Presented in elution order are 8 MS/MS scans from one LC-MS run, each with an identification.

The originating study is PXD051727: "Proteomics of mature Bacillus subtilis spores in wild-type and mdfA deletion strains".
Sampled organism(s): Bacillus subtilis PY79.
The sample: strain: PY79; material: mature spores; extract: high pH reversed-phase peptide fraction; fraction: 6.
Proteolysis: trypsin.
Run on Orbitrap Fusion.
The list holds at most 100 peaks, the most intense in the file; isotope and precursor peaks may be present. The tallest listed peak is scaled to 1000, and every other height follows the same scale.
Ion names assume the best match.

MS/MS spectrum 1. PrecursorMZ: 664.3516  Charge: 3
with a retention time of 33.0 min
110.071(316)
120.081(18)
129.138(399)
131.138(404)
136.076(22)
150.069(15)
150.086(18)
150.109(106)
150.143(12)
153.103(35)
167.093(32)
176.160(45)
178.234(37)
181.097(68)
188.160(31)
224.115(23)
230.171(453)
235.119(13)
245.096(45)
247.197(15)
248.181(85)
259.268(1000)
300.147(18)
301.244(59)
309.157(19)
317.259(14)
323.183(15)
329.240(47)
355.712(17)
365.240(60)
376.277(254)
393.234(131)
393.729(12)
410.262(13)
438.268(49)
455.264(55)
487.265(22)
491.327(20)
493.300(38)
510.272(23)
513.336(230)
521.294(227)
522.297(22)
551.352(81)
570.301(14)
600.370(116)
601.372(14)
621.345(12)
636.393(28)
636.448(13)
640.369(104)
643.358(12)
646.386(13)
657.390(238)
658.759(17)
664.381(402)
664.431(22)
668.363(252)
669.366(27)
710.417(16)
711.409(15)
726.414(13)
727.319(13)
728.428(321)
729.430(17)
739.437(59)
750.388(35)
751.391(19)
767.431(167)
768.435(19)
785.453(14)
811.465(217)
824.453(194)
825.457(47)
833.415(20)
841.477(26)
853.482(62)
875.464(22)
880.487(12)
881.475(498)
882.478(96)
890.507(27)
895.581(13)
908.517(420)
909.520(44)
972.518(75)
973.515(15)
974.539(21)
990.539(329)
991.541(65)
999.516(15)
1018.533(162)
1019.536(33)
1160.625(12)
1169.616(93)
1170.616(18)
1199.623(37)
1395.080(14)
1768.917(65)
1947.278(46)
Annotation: 110.071 (H immonium), 120.081 (F immonium), 129.138 (reporter), 131.138 (reporter), 136.076 (Y immonium), 230.171 (tag ion), 235.119 (int HP), 245.096 (int PM(+15.99)), 355.712 (y5-18^2), 365.240 (a1), 376.277 (y1), 393.234 (b1), 493.300 (a2), 513.336 (y2), 521.294 (b2), 522.297 (b2 13C), 600.370 (y3), 601.372 (y3 13C), 640.369 (a3), 657.390 (y4), 668.363 (b3), 669.366 (b3 13C), 710.417 (y5-18), 728.428 (y5), 729.430 (y5 13C), 739.437 (a4), 767.431 (b4), 768.435 (b4 13C), 811.465 (y6-64), 824.453 (b5), 825.457 (b5 13C), 853.482 (a6), 875.464 (y6), 881.475 (b6), 882.478 (b6 13C), 908.517 (y7-64), 909.520 (y7-64 13C), 972.518 (y7), 973.515 (y7 13C), 990.539 (a7), 991.541 (a7 13C), 1018.533 (b7), 1019.536 (b7 13C)
ID: (+229.16)-YQFVGGHPM(+15.99)AGSHK(+229.16) as its M+1 isotope
P(correct): 99%
Next best: none
Formula: C84[13C]8H138N22[15N]2O23S

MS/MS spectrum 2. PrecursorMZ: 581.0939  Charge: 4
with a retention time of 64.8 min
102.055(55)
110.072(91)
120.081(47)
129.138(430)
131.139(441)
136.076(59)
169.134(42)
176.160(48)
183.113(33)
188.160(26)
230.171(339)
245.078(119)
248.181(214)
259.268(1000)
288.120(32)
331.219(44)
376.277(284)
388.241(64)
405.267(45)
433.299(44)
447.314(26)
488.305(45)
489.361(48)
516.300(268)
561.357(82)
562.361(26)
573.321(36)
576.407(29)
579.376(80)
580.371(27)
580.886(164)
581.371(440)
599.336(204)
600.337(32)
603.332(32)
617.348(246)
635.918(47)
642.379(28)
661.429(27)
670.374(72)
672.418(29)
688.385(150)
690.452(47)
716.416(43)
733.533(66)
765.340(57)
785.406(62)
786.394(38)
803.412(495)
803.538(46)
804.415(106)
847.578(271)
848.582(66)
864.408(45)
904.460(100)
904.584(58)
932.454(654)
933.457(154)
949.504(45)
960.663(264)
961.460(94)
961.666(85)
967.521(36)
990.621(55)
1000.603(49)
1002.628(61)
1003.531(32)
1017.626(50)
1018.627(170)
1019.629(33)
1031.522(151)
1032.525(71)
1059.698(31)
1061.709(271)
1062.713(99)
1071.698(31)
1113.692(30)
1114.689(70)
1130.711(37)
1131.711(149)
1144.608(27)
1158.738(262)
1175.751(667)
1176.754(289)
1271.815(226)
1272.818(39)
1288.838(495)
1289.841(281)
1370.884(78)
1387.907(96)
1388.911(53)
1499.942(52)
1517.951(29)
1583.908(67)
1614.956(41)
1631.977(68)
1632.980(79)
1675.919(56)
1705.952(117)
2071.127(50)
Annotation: 102.055 (E immonium), 129.138 (reporter), 131.139 (reporter), 230.171 (tag ion), 245.078 (int DE), 288.120 (int TAD), 331.219 (b1), 376.277 (y1), 388.241 (b2), 488.305 (a3), 516.300 (b3), 579.376 (y6-18^2), 599.336 (b4-18), 600.337 (b4-18 13C), 617.348 (b4), 635.918 (y7-18^2), 670.374 (b5-18), 688.385 (b5), 733.533 (y2), 785.406 (b6-18), 803.412 (b6), 804.415 (b6 13C), 847.578 (y3), 848.582 (y3 13C), 904.460 (a7), 932.454 (b7), 933.457 (b7 13C), 960.663 (y4), 961.666 (y4 13C), 1003.531 (a8), 1031.522 (b8), 1032.525 (b8 13C), 1061.709 (y5), 1062.713 (y5 13C), 1144.608 (b9), 1175.751 (y6), 1176.754 (y6 13C), 1271.815 (y7-17), 1272.818 (y7-17 13C), 1288.838 (y7), 1289.841 (y7 13C), 1370.884 (y8-17), 1387.907 (y8), 1388.911 (y8 13C), 1614.956 (y10-17), 1631.977 (y10), 1632.980 (y10 13C)
ID: (+229.16)-TGQTADEVLNTLNK(+229.16)K(+229.16) as its M+2 isotope
P(correct): 99%
Next best: none
Formula: C92[13C]12H178N23[15N]3O32

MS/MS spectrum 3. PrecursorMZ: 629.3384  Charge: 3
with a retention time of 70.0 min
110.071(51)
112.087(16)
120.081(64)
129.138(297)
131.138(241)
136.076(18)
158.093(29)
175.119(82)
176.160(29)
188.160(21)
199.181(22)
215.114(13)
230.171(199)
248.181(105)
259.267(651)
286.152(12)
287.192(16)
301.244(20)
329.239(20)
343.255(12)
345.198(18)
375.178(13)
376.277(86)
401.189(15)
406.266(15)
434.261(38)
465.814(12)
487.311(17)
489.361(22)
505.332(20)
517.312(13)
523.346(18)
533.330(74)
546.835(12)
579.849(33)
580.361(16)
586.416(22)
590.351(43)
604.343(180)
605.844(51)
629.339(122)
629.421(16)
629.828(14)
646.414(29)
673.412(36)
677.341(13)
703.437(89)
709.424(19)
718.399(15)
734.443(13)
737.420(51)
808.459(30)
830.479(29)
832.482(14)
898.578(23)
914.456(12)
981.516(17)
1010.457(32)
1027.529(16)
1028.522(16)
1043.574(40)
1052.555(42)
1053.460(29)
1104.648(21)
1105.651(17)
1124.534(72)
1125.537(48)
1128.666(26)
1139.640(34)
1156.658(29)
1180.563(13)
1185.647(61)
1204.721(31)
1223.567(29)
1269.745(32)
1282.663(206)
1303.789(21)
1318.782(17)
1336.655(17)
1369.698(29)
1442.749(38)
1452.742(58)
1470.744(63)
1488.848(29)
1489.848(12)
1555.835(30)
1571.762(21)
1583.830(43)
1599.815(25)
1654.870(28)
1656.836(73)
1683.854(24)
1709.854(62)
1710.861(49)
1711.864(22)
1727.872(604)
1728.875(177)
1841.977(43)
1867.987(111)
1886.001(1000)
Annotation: 112.087 (R-17 immonium), 120.081 (F immonium), 129.138 (reporter), 131.138 (reporter), 158.093 (y1-17), 175.119 (y1), 215.114 (y2-17), 230.171 (tag ion), 286.152 (y3-17), 287.192 (b1), 406.266 (a2), 434.261 (b2), 505.332 (a3), 517.312 (y5), 533.330 (b3), 604.343 (y6), 629.339 (parent^3), 646.414 (b4), 677.341 (y14^2), 703.437 (b5), 1053.460 (y11-17), 1223.567 (y13-17), 1282.663 (b11), 1336.655 (y14-17), 1369.698 (b12), 1442.749 (a13), 1452.742 (y15), 1470.744 (b13), 1555.835 (a14), 1583.830 (b14), 1599.815 (y16), 1654.870 (b15), 1886.001 (parent)
ID: (+229.16)-GFVLGISGGQDSTLAGR with a sodium ion in place of a proton (+21.982 Da) (unlocalised)
P(correct): 90%
Next best: none

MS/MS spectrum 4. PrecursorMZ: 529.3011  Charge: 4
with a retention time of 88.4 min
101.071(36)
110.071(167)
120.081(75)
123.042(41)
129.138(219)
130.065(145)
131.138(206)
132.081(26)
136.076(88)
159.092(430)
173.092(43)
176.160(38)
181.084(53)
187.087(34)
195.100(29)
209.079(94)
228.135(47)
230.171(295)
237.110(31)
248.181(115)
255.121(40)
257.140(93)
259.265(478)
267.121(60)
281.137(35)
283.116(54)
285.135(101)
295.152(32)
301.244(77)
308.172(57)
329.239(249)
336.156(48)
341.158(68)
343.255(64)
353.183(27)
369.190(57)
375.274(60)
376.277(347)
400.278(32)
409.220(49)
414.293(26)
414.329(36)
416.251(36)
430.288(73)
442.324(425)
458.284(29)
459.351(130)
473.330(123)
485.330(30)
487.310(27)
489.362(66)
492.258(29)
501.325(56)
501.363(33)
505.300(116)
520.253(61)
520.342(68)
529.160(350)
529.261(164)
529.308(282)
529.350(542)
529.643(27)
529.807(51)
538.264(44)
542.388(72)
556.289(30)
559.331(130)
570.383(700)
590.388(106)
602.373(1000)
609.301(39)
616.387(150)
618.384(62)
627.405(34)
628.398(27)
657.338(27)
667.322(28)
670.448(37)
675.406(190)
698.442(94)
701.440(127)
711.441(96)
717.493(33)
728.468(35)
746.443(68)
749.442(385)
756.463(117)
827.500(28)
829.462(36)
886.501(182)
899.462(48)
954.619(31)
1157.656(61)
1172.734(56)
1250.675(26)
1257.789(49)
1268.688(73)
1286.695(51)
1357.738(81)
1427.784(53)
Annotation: 101.071 (Q immonium), 110.071 (H immonium), 120.081 (F immonium), 129.138 (reporter), 131.138 (reporter), 159.092 (W immonium), 230.171 (tag ion), 257.140 (int HF-28), 285.135 (int HF), 301.244 (a1), 308.172 (int GIH), 329.239 (b1), 376.277 (y1), 409.220 (int TGIH), 414.329 (a2), 442.324 (b2), 487.310 (y2-18), 542.388 (a3), 570.383 (b3), 602.373 (y3), 728.468 (a4), 749.442 (y4), 756.463 (b4), 827.500 (b5), 886.501 (y5), 1157.656 (y8), 1268.688 (y9-18), 1286.695 (y9), 1357.738 (y10)
ID: (+229.16)-VLQWAETGIHFPEK(+229.16) as its M+1 isotope
P(correct): 99%
Next best: none
Formula: C94[13C]8H155N21[15N]2O25

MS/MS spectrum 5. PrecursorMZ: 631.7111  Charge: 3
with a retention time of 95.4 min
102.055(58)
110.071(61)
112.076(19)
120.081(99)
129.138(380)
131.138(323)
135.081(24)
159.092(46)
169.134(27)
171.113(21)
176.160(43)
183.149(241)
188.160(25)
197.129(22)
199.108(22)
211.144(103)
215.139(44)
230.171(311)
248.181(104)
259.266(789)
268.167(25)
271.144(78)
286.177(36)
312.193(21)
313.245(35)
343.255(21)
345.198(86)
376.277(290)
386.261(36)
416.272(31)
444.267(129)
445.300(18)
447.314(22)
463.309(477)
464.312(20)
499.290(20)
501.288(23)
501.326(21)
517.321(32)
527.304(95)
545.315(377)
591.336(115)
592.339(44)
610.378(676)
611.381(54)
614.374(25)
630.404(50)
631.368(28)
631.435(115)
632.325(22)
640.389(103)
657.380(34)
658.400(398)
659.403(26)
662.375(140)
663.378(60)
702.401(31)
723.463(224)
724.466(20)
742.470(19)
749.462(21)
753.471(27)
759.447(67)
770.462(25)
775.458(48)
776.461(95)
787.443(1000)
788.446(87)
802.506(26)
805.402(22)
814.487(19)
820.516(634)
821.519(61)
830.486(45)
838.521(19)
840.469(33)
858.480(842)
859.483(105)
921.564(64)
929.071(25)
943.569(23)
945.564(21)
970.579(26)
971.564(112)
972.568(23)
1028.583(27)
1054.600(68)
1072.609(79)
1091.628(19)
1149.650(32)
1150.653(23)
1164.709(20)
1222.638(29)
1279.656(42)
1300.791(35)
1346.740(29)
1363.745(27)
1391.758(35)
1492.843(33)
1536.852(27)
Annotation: 102.055 (E immonium), 120.081 (F immonium), 129.138 (reporter), 131.138 (reporter), 171.113 (int TP-28), 183.149 (int PL-28), 197.129 (int TI-18), 199.108 (int TP), 211.144 (int PL), 215.139 (int TI), 230.171 (tag ion), 268.167 (int AIT-18), 286.177 (int AIT), 312.193 (int ITP), 345.198 (b1), 376.277 (y1), 416.272 (a2), 444.267 (b2), 445.300 (y2-18), 463.309 (y2), 464.312 (y2 13C), 517.321 (a3), 527.304 (b3-18), 545.315 (b3), 610.378 (y3), 611.381 (y3 13C), 630.404 (a4), 640.389 (b4-18), 658.400 (b4), 659.403 (b4 13C), 723.463 (y4), 724.466 (y4 13C), 759.447 (a5), 787.443 (b5), 788.446 (b5 13C), 802.506 (y5-18), 820.516 (y5), 821.519 (y5 13C), 830.486 (a6), 840.469 (b6-18), 858.480 (b6), 859.483 (b6 13C), 921.564 (y6), 943.569 (a7), 971.564 (b7), 972.568 (b7 13C), 1054.600 (b8-18), 1072.609 (b8)
ID: (+229.16)-DVTIEAITPLFSK(+229.16) as its M+1 isotope
P(correct): 99%
Next best: none
Formula: C82[13C]8H148N16[15N]2O25

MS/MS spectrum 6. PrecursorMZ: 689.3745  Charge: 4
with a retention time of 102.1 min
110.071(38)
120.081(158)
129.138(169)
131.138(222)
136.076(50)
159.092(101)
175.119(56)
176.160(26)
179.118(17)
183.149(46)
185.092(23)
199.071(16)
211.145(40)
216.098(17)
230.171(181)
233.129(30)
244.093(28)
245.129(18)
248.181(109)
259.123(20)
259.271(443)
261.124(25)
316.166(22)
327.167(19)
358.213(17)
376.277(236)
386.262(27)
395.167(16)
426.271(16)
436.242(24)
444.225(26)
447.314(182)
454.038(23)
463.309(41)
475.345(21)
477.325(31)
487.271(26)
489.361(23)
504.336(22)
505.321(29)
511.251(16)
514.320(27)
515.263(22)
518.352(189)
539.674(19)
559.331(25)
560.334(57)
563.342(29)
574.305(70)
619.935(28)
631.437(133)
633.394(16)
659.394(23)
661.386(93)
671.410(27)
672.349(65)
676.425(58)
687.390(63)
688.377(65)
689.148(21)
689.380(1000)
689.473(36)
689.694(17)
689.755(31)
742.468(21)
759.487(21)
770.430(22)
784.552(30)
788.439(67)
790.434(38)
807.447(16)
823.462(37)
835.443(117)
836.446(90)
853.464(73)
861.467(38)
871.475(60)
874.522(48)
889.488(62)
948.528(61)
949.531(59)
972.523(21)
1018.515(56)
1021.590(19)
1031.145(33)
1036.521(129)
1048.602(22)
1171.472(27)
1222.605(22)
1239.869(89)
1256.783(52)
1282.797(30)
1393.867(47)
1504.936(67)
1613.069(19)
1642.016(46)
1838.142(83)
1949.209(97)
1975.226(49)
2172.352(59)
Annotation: 120.081 (F immonium), 129.138 (reporter), 131.138 (reporter), 159.092 (W immonium), 230.171 (tag ion), 358.213 (int PLF), 376.277 (y1), 447.314 (y2), 487.271 (b2), 518.352 (y3), 559.331 (y8-17^2), 574.305 (b3), 631.437 (y4), 659.394 (a4), 687.390 (b4), 689.380 (parent^4), 742.468 (y5-17), 770.430 (b5-18), 788.439 (b5), 871.475 (b6-18), 874.522 (y6), 889.488 (b6), 972.523 (b7-64), 1018.515 (b7-18), 1021.590 (y7), 1036.521 (b7), 1222.605 (b8)
ID: (+229.16)-EQSITTM(+15.99)WLTSPLFN(+0.98)QLAAK(+229.16)
P(correct): 95%
Next best: none
Formula: C119[13C]8H202N26[15N]2O37S

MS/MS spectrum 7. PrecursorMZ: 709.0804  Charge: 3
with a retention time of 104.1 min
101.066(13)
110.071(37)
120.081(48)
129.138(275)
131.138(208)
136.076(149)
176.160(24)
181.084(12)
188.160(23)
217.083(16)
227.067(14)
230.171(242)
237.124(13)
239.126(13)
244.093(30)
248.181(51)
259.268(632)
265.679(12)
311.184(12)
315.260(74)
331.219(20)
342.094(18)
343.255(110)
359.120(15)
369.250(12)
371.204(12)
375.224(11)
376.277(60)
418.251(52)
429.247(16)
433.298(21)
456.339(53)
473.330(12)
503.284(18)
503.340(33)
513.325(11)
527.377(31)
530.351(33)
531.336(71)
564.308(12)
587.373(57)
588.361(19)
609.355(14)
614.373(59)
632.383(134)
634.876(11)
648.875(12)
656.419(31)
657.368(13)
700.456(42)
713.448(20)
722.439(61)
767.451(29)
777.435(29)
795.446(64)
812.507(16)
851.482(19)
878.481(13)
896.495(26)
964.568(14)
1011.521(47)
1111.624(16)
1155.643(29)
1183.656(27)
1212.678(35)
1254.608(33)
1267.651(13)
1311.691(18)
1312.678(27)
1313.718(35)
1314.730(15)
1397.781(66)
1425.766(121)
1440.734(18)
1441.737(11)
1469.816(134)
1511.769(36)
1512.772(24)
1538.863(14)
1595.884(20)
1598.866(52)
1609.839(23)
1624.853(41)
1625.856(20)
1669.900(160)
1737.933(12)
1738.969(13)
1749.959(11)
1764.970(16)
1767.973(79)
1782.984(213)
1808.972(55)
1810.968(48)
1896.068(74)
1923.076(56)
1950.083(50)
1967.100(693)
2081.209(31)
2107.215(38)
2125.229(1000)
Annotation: 120.081 (F immonium), 129.138 (reporter), 131.138 (reporter), 230.171 (tag ion), 265.679 (y3^2), 315.260 (a1), 343.255 (b1), 376.277 (y1), 433.298 (y2), 456.339 (b2), 513.325 (y3-17), 527.377 (b3), 530.351 (y3), 587.373 (y4), 656.419 (b4), 657.368 (y10^2), 700.456 (y5), 812.507 (b6), 851.482 (y6), 964.568 (y7), 1111.624 (y8), 1212.678 (y9), 1313.718 (y10), 1314.730 (y10 13C), 1469.816 (y12), 1538.863 (b12), 1595.884 (b13), 1598.866 (y13), 1669.900 (y14), 1749.959 (b15), 1764.970 (y15-18), 1782.984 (y15), 2125.229 (parent)
ID: (+229.16)-LIAEGVTTFIEIGPGK(+229.16), carrying a sodium ion in place of a proton (+21.982 Da) at an undetermined site
P(correct): 90%
Next best: none

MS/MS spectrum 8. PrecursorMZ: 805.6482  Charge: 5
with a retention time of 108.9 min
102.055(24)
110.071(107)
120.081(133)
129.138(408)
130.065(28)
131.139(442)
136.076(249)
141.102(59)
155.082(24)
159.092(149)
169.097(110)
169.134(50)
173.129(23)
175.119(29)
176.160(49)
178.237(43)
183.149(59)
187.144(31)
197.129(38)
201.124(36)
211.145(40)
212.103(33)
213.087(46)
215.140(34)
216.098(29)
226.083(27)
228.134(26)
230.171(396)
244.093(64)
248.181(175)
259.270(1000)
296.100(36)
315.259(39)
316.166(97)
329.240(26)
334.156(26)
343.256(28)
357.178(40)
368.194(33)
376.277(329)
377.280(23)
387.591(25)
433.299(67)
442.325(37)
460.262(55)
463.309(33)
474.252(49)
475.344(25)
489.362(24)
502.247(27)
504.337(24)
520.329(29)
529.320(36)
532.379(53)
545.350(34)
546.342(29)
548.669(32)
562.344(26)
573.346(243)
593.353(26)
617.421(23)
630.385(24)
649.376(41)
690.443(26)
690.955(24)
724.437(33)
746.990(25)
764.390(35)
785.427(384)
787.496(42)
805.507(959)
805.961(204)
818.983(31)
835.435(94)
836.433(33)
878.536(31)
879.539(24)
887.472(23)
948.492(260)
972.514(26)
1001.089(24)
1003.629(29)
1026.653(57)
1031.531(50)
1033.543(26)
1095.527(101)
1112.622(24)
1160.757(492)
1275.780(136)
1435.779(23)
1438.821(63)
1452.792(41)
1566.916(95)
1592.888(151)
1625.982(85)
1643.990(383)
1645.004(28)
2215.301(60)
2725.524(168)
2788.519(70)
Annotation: 102.055 (E immonium), 120.081 (F immonium), 129.138 (reporter), 131.139 (reporter), 136.076 (Y immonium), 141.102 (int PA-28), 159.092 (W immonium), 169.097 (int PA), 169.134 (int PV-28), 173.129 (int VT-28), 183.149 (int LP-28), 187.144 (int TL-28), 197.129 (int PV), 201.124 (int VT), 211.145 (int LP), 213.087 (int PD), 215.140 (int TL), 216.098 (int NE-28), 226.083 (int NE-18), 228.134 (int LN), 230.171 (tag ion), 244.093 (int NE), 316.166 (int PAF), 334.156 (int FW), 357.178 (int LNE), 376.277 (y1), 377.280 (y1 13C), 387.591 (y6^3), 460.262 (b2), 502.247 (int PAFW), 532.379 (y2), 545.350 (a3), 548.669 (y11^3), 573.346 (b3), 630.385 (y3-17), 724.437 (y9^2), 785.427 (b5), 948.492 (b6), 1031.531 (b7-64), 1095.527 (b7), 1160.757 (y6), 1275.780 (y7), 1625.982 (y11-18), 1643.990 (y11), 1645.004 (y11 13C)
ID: (+229.16)-ETLPDYM(+15.99)IPAFWVTLNELPVTAN(+0.98)GK(+229.16)VDRK(+229.16) as its M+2 isotope
P(correct): 90%
Next best: none
Formula: C176[13C]12H296N39[15N]3O52S